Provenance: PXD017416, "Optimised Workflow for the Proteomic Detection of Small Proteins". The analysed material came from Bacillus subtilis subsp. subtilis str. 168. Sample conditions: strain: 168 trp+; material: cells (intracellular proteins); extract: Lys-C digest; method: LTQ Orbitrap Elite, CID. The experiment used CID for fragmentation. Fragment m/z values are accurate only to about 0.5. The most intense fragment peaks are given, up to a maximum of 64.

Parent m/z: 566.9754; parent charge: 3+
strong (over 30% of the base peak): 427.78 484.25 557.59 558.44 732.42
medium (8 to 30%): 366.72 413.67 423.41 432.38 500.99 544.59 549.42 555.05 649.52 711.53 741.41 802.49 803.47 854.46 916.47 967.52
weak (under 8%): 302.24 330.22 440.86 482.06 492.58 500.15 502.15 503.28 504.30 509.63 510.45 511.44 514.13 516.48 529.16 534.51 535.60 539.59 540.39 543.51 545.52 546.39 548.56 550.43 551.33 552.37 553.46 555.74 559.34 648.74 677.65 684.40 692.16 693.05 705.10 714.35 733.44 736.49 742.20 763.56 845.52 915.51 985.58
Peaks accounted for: 732.42 -> y8 | 366.72 -> y8++ | 845.52 -> y9 +I | 423.41 -> y9++ | 736.49 -> y15++ | 854.46 -> b8 | 427.78 -> b8++ | 967.52 -> b9 +I | 484.25 -> b9++ | 741.41 -> b7 or b15++ | 733.44 -> y8 13C
Best candidate: ARAAAE[Carbamidomethyl]NIIPTSTGAAK 25%; else [Carbamidomethyl]-ARAAAENIIPTSTGAAK 5%
These differ only in where the modification sits.
Neutral mass: 1697.904 Da